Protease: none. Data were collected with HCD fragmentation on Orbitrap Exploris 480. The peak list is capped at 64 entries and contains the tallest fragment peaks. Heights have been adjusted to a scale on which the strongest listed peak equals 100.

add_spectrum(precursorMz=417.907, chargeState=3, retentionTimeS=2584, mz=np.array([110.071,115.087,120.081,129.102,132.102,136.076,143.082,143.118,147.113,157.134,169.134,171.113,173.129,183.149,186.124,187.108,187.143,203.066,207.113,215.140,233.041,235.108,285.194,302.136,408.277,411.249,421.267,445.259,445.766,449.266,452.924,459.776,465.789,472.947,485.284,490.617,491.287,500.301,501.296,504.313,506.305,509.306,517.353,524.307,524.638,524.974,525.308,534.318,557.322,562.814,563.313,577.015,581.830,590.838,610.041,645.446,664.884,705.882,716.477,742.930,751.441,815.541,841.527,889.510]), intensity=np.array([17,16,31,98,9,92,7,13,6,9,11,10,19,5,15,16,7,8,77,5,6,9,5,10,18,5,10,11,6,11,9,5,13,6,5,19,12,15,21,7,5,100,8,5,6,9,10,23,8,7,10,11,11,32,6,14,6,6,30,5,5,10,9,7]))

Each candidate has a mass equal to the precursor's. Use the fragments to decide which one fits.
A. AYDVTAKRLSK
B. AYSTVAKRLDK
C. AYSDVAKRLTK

Answer: C
Compare the matched b and y ions: 4 for A, 5 for B and 10 for C.

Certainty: 99%
Labelled peaks: 509.306 -> y9++; 129.102 -> y1-H2O+; 136.076 -> imm. Y; 207.113 -> a2+; 590.838 -> y10++; 716.477 -> y6+; 408.277 -> y7++; 500.301 -> y9-H2O++; 645.446 -> y5+; 465.789 -> y8++; 143.118 -> VA-CO internal; 581.830 -> y10-H2O++; 815.541 -> y7+; 302.136 -> SDV internal; 171.113 -> VA internal; 235.108 -> b2+; 203.066 -> SD internal; 517.353 -> y4+; 187.143 -> LT-CO internal; 147.113 -> y1+; 215.140 -> LT internal